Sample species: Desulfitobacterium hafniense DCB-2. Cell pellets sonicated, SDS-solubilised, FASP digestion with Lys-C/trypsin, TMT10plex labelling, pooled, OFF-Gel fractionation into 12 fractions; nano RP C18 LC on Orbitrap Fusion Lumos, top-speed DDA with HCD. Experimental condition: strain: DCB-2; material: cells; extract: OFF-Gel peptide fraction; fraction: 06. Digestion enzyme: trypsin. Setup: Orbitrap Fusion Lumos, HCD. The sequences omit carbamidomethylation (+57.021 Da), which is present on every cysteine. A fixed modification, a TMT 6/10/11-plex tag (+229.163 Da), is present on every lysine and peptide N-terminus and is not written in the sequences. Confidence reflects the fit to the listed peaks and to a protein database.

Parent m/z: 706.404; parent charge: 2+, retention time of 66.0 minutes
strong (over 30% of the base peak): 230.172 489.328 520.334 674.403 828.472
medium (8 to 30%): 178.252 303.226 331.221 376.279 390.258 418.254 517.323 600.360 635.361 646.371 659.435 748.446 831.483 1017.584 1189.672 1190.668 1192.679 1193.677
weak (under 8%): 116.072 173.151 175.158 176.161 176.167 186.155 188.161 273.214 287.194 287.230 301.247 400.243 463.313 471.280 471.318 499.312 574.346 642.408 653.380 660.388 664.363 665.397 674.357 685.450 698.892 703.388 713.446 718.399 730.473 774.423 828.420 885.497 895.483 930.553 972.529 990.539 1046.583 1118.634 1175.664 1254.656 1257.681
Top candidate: TSVM(ox)IDGSK
Assignment confidence: 0.99
Not ruled out: none in contention
Chemical formula: C54[13C]8H108N12[15N]2O20S; Monoisotopic mass: 1410.7794 Da; Explained intensity: 68%; Bonds covered: 8 of 8; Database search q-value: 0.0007; Protein match: Fructose-1,6-bisphosphate aldolase, class II (Dhaf_4839, B8FZ82); Residues: 99-107; Organism: Desulfitobacterium hafniense
Explained peaks: 376.279 [y1 +K] | 463.313 [y2 +S] | 520.334 [y3 +G] | 635.361 [y4 +D] | 748.446 [y5 +I] | 895.483 [y6 +M(ox)] | 331.221 [b1 +T] | 418.254 [b2 +S] | 517.323 [b3 +V] | 664.363 [b4 +M(ox)] | 831.483 [y6-CH4SO] | 930.553 [y7-CH4SO] | 1017.584 [y8-CH4SO] | 400.243 [b2-H2O] | 499.312 [b3-H2O] | 600.360 [b4-CH4SO] | 713.446 [b5-CH4SO] | 828.472 [b6-CH4SO] | 885.497 [b7-CH4SO] | 972.529 [b8-CH4SO] | 303.226 [a1] | 390.258 [a2] | 489.328 [a3] | 674.403 [p-CH4SO^2] | 230.172 [intact tag]